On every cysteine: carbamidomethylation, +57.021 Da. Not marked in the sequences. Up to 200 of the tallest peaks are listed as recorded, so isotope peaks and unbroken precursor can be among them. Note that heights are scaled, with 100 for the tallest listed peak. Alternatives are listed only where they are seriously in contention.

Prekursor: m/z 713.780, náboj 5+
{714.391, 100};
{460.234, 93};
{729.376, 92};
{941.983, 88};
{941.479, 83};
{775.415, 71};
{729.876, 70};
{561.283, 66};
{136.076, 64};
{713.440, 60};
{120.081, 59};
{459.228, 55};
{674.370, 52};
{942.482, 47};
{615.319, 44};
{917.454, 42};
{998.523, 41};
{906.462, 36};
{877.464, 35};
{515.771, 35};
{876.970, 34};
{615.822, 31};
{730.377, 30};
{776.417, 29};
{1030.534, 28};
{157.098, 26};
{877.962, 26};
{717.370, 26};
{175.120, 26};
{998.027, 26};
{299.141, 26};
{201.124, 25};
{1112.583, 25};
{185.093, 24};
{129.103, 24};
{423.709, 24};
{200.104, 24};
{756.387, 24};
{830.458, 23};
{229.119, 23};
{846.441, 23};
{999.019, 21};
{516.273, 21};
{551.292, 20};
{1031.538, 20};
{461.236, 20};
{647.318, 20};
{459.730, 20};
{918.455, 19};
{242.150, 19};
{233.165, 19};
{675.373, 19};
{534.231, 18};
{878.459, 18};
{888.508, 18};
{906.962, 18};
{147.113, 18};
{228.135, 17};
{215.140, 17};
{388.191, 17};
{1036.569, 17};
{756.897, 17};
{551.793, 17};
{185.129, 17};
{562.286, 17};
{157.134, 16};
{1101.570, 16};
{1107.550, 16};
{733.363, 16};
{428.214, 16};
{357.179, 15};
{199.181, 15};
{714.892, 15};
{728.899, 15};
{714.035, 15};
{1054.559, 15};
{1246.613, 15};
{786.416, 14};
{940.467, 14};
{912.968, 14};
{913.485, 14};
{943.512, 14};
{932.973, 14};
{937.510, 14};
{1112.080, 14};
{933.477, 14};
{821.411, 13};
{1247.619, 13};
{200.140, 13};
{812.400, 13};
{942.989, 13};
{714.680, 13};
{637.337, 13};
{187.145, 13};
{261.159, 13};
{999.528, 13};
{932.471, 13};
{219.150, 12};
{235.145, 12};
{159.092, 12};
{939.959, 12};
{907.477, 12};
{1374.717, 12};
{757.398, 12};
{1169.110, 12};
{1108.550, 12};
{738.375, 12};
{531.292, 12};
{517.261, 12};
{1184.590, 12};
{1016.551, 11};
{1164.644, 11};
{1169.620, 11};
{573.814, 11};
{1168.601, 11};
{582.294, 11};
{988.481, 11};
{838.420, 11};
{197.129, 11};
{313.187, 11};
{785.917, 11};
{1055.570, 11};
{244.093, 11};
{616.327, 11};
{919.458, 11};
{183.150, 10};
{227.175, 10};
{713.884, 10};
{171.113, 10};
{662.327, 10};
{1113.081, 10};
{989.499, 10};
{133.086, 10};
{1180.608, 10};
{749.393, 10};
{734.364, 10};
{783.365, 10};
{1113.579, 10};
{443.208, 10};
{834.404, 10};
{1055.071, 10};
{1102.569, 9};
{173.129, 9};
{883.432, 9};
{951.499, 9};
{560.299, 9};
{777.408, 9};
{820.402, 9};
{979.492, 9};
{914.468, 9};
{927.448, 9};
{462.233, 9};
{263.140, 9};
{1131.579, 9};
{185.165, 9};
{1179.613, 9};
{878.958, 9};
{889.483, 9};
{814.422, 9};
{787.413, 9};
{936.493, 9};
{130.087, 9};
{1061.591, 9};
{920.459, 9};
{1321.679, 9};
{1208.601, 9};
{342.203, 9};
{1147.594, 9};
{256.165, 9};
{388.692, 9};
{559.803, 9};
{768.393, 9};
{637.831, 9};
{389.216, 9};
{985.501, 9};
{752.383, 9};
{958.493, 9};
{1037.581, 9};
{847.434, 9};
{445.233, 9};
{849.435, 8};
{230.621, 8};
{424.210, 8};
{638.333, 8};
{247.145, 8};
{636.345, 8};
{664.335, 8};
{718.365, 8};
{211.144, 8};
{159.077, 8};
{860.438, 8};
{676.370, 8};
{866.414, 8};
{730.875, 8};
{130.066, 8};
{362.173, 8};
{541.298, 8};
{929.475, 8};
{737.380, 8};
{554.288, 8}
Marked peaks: 157.098: a2; 157.134: internal AI-CO; 171.113: internal LG; 175.120: y1; 185.093: b2; 185.129: internal AI; 187.145: internal LT-CO; 197.129: internal LT-H2O; 199.181: internal LL-CO; 200.104: internal QA; 201.124: internal LD-CO; 215.140: internal LT; 227.175: internal LL; 229.119: internal LD; 230.621: y4^2+; 242.150: internal IQ; 244.093: internal DQ; 256.165: internal AAI; 313.187: internal IQA; 342.203: internal LDL; 357.179: internal QLD; 388.191: b7^2+; 388.692: b7^2+ 13C; 423.709: b8^2+; 424.210: b8^2+ 13C; 428.214: internal AQLD; 443.208: y4-NH3; 459.228: b9^2+; 459.730: b9^2+ 13C; 460.234: y4; 461.236: y4 13C; 515.771: b10^2+; 516.273: b10^2+ 13C; 534.231: b5; 551.292: b11^2+; 551.793: b11^2+ 13C; 561.283: y5; 562.286: y5 13C; 615.319: b12^2+; 615.822: b12^2+ 13C; 616.327: b12^2+ 13C2; 647.318: b6; 662.327: internal PDHIQA; 674.370: y6; 675.373: y6 13C; 676.370: y6 13C2; 729.376: b14^2+; 729.876: b14^2+ 13C; 730.377: b14^2+ 13C2; 730.875: b14^2+ 13C3; 756.387: y13^2+; 775.415: y7; 776.417: y7 13C; 777.408: b15-NH3^2+; 785.917: b15^2+; 786.416: b15^2+ 13C; 812.400: y14-NH3^2+; 888.508: y8; 912.968: y16^2+; 917.454: b9; 918.455: b9 13C; 919.458: b9 13C2; 920.459: b9 13C3; 932.471: y17-H2O^2+; 932.973: y17-H2O^2+ 13C; 933.477: y17-H2O^2+ 13C2; 941.479: y17^2+; 941.983: y17^2+ 13C; 942.482: y17^2+ 13C2; 942.989: y17^2+ 13C3; 989.499: y18-NH3^2+; 998.027: y18^2+; 998.523: y18^2+ 13C; 999.019: y18^2+ 13C2; 999.528: y18^2+ 13C3; 1016.551: y9; 1030.534: b10; 1031.538: b10 13C; 1054.559: y19^2+; 1101.570: b11; 1102.569: b11 13C; 1112.080: y20^2+; 1112.583: y20^2+ 13C; 1113.081: y20^2+ 13C2; 1113.579: y20^2+ 13C3; 1131.579: y10; 1246.613: y11; 1247.619: y11 13C; 1374.717: y12
Sequences that fit:
- PSPDHIQAAIAQLDLLGALEHKDDQLTLTPMGR: 0.90
Chemical formula: C155H254N44O50S; Protein match: ATP-dependent RNA helicase DHX33 (DHX33, Q9H6R0); Location: 463-495; Taxon: Homo sapiens; Order taken from the database: P1-S2, P3-H5, A18-E20, P30-G32

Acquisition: The sample is from Homo sapiens. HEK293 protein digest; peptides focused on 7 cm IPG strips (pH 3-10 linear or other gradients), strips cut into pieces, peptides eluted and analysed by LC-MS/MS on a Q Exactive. Sample conditions: run type: fraction series; strain: HEK293; material: cells; dose: 250 µg peptide; fraction: 03. The proteins were cleaved with trypsin. Precursors were fragmented using HCD.